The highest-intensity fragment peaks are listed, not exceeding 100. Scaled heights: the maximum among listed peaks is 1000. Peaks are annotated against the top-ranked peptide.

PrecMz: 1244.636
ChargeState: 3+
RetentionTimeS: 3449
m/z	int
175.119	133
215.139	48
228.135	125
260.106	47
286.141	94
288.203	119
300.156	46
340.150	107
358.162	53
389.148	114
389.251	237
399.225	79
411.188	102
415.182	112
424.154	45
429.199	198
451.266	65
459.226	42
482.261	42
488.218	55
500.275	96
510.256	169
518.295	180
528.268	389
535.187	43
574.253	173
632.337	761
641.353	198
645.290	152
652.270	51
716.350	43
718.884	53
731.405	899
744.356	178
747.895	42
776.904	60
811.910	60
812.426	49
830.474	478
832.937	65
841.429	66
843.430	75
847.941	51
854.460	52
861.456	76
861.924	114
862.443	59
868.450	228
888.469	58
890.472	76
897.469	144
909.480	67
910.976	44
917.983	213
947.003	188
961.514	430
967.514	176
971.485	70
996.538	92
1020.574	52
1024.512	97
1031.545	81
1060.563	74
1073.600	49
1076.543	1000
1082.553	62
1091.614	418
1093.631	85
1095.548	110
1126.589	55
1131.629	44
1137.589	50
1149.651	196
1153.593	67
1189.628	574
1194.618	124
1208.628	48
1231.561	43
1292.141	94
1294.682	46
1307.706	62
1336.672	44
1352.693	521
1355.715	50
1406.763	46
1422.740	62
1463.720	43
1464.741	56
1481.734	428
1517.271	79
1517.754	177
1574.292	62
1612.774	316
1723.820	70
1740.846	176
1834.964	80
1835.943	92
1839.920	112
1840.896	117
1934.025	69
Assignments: 175.119 (y1) | 215.139 (a2) | 288.203 (y2) | 340.150 (b3-H2O) | 358.162 (b3) | 389.251 (y3) | 459.226 (int PPTY) | 518.295 (y4) | 574.253 (int PPTYD) | 632.337 (y5) | 731.405 (y6) | 830.474 (y7) | 909.480 (y15-H2O++) | 961.514 (y8) | 1076.543 (y9) | 1189.628 (y10) | 1352.693 (y11) | 1463.720 (y12-H2O) | 1481.734 (y12)
Potential peptides:
1) EIDTVLPNK(ac)APPTYDTVLQLEYLDMVVNETLR (0.65)
2) (ac)-EIDTVLPNKAPPTYDTVLQLEYLDMVVNETLR (0.25)
Organism: Homo sapiens
Precursor neutral mass: 3730.886 Da

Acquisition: Sample organism: Homo sapiens. Protease used: trypsin. Fragmented using HCD.